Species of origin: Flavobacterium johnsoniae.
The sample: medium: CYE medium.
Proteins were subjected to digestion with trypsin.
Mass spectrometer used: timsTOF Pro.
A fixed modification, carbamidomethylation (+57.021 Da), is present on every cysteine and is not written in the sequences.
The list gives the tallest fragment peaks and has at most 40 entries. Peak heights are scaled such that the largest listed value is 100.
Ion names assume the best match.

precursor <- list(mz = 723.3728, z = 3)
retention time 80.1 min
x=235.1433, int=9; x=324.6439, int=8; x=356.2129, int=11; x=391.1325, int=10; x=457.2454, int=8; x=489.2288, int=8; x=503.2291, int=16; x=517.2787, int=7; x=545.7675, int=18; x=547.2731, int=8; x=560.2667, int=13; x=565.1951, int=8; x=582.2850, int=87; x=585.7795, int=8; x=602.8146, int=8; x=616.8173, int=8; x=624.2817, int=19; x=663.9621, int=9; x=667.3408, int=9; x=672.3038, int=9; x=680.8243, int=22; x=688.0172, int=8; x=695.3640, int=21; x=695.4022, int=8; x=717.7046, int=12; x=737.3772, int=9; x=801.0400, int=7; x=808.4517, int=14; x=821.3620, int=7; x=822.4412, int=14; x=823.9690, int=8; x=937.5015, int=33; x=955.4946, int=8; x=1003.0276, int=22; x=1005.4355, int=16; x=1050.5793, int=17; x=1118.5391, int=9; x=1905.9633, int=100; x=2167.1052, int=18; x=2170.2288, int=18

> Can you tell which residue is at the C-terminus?
Lysine, K.

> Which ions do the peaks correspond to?
582.2850 = y5 | 695.3640 = y6 | 808.4517 = y7 | 937.5015 = y8 | 1050.5793 = y9 | 822.4412 = y14++ | 1905.9633 = y16 | 1003.0276 = y17++ | 1005.4355 = b8 | 503.2291 = b8++ | 1118.5391 = b9 | 680.8243 = b11++ | 737.3772 = b12++ | 517.2787 = y9-NH3++ | 672.3038 = b11-NH3++ | 235.1433 = a2 | 717.7046 = prec-NH3+++

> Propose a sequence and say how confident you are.
YVDFTHNQILEILTNYGK
ID confidence: 0.99